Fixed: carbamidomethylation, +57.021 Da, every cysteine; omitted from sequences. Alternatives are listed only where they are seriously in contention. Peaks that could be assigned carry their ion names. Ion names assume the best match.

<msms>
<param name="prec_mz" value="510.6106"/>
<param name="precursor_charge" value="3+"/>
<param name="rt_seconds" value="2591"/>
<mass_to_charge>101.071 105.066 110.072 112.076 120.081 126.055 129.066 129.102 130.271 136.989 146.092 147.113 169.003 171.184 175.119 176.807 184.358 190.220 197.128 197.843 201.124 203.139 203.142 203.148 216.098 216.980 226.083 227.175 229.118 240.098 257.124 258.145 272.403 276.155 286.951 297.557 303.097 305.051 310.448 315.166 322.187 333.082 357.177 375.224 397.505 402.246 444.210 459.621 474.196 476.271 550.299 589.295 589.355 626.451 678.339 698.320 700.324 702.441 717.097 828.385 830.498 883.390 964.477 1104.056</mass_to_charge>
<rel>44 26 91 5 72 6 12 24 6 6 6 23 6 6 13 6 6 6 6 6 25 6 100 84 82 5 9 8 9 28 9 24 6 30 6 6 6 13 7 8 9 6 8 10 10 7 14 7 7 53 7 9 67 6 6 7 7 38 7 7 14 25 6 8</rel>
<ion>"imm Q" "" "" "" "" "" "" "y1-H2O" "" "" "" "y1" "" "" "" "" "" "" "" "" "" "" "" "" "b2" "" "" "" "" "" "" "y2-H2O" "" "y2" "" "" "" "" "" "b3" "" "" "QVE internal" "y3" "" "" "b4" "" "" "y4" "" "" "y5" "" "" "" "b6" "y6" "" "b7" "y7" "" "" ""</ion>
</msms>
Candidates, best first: {"SQVEQQQLITVEK": "99%"}
Theoretical neutral mass: 1528.8097 Da
Intensity explained: 38%
Cleavages seen: 10 of 12
From protein: ATPase family AAA domain-containing protein 2 (ATAD2, Q6PL18)
Position in protein: 1302-1314
Observed mass: 1528.810 Da
Order not shown by the fragments: S1-Q2

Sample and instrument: The sample comes from Homo sapiens. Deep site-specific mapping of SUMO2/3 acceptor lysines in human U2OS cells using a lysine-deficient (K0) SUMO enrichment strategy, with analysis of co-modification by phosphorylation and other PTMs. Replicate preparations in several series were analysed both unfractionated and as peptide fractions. Experimental condition: strain: U2OS; material: cells; method: Q Exactive HF; fraction: F1. Protease: trypsin. Peptide fragmentation: HCD.